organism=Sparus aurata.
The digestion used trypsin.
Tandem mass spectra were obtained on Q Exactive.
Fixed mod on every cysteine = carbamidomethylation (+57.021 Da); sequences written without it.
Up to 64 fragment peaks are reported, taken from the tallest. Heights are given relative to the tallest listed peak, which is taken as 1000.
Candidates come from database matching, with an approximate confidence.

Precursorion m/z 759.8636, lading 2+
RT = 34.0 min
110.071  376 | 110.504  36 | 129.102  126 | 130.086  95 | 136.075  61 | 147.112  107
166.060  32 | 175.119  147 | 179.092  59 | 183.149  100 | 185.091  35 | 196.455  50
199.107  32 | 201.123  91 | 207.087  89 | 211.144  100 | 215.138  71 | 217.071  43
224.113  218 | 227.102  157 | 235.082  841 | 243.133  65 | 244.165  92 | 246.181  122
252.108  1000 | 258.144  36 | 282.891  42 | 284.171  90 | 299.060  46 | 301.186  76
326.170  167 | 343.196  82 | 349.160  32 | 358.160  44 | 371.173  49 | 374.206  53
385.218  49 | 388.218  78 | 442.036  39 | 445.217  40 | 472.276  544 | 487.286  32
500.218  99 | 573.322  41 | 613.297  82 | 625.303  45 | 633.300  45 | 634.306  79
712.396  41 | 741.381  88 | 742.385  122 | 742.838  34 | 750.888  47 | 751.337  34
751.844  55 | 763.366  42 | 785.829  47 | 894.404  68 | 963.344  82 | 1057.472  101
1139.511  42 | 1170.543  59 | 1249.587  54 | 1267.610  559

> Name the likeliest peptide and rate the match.
NHPIYMQYSTHK
Probability: 99%

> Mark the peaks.
147.112 y1 | 284.171 y2 | 385.218 y3 | 763.366 y6 | 894.404 y7 | 1057.472 y8 | 1170.543 y9 | 1267.610 y10 | 634.306 y10++ | 252.108 b2 | 349.160 b3 | 625.303 b5 | 129.102 y1-H2O | 130.086 y1-NH3 | 1249.587 y10-H2O | 235.082 b2-NH3 | 445.217 b4-NH3 | 224.113 a2 | 751.337 p-NH3++ | 183.149 internal PI-CO | 211.144 internal PI | 374.206 internal PIY | 633.300 internal PIYMQ | 110.071 imm H | 136.075 imm Y | 751.844 p-NH3++ 13C

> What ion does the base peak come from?
The ion b2 gives the peak at m/z 252.108; it corresponds to the first 2 residues (NH), charge 1+.

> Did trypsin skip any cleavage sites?
No, none.

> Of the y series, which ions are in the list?
y1, y2, y3, y6, y7, y8, y9 and y10.

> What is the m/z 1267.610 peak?
The ion y10 gives the peak at m/z 1267.610; it corresponds to the last 10 residues (PIYMQYSTHK), charge 1+.